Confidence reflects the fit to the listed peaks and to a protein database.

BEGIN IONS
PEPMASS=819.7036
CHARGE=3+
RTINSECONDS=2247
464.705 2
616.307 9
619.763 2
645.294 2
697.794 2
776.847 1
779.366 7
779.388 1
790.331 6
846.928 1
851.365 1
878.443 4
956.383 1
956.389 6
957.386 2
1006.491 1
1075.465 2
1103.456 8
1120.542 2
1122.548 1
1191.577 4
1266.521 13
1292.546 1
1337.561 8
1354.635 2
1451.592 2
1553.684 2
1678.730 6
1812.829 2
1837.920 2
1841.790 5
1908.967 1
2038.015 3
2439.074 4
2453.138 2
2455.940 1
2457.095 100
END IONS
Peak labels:
- y6, 616.31
- y7 +Y, 779.37
- y8 +V, 878.44
- y9 +Q, 1006.49
- y11 +GG, 1120.54
- y12 +A, 1191.58
- y13 +Y, 1354.64
- y16 +C(pam)HF, 1812.83
- b5, 645.29
- b7 +C(pam)H, 956.39
- b8 +F, 1103.46
- b9 +Y, 1266.52
- b10 +A, 1337.56
- b11²⁺ +G, 697.79
- b12 +G, 1451.59
- b13²⁺ +Q, 790.33
- b14 +V, 1678.73
- b15 +Y, 1841.79
- a8, 1075.47
- prec, 2457.10
- b7 13C, 957.39
Proposed peptide: TREEEC(pam)HFYAGGQVYPGEASR, 0.99
Modifications: propionamide on C6
Molecular formula: C105H153N31O36S
Calculated mass: 2456.0815 Da
Bond coverage: 10 of 20
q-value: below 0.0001
Species: Homo sapiens
Stretches of unproven order: T1-E5, C6-H7, P16-R21

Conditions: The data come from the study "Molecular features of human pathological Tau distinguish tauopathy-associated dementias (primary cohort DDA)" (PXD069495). The sample comes from Homo sapiens. The protein sample was treated with trypsin for digestion. Instrument of acquisition: timsTOF Pro.